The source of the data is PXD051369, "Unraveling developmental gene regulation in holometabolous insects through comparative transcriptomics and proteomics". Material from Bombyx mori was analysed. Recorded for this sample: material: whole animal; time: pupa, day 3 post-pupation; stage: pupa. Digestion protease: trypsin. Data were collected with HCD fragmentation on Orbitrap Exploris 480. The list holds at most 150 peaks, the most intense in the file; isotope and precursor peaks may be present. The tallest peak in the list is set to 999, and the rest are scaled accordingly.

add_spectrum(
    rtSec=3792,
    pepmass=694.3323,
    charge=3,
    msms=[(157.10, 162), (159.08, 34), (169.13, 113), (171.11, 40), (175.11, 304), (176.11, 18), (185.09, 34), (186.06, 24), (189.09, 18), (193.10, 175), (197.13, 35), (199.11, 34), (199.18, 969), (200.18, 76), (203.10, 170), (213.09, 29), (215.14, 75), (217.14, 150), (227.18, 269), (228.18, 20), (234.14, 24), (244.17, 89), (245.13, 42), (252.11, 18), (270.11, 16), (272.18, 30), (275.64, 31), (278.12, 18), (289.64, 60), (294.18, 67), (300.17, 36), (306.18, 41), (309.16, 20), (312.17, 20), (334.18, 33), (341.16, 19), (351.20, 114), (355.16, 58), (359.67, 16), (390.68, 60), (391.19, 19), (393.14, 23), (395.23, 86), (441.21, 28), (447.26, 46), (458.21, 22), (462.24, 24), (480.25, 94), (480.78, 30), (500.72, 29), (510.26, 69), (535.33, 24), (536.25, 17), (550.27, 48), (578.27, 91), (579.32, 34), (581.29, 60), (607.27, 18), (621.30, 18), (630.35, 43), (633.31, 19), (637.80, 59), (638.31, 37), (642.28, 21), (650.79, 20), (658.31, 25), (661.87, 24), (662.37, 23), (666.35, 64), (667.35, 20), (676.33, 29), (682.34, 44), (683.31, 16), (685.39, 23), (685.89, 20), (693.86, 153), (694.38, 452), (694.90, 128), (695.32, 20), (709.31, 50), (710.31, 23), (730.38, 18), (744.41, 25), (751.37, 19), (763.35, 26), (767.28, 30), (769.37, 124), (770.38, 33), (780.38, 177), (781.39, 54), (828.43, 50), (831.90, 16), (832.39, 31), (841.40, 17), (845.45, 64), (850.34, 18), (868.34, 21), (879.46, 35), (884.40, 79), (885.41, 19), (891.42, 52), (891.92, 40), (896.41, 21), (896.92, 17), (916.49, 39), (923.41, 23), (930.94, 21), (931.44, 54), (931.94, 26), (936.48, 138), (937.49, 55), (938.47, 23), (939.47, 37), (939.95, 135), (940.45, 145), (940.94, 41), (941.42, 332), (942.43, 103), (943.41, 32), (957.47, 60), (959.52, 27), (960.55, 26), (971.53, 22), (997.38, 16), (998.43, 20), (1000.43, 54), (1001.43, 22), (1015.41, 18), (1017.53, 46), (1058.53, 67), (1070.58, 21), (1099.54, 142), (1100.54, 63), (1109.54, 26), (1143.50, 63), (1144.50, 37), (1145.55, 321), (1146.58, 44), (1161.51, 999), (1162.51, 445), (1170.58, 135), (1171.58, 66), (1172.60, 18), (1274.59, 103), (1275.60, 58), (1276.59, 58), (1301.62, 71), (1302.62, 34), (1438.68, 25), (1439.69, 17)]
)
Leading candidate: TTPTQNHMAYGVNSVEGFK - 99%
Mods: none
Mass error: +3.2 ppm
Bond coverage: 12 of 18
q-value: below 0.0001
From protein: 30K protein 4 (101747018, H9B437)
Measured neutral mass: 2079.975 Da
Order taken from the database: T4-N6, H7-M8, V12-N13, F18-K19
Matched peaks:
m/z 294.18: y2
m/z 351.20: y3
m/z 480.25: y4
m/z 579.32: y5
m/z 666.35: y6
m/z 879.46: y8
m/z 936.48: y9
m/z 1099.54: y10
m/z 550.27: y10 2+
m/z 1170.58: y11
m/z 1438.68: y13
m/z 891.42: y16 2+
m/z 939.95: y17 2+
m/z 203.10: b2
m/z 334.18: y3-NH3
m/z 462.24: y4-H2O
m/z 831.90: y15-H2O 2+
m/z 832.39: y15-NH3 2+
m/z 930.94: y17-H2O 2+
m/z 931.44: y17-NH3 2+
m/z 185.09: b2-H2O
m/z 175.11: a2
m/z 441.21: int(PTQN)
m/z 578.27: int(PTQNH)
m/z 709.31: int(PTQNHM)
m/z 176.11: a2 M+1
m/z 667.35: y6 M+1
m/z 710.31: int(PTQNHM) M+1
m/z 891.92: y16 2+ M+1
m/z 931.94: y17-NH3 2+ M+1
m/z 937.49: y9 M+1
m/z 940.45: y17 2+ M+1
m/z 1100.54: y10 M+1
m/z 1171.58: y11 M+1
m/z 1439.69: y13 M+1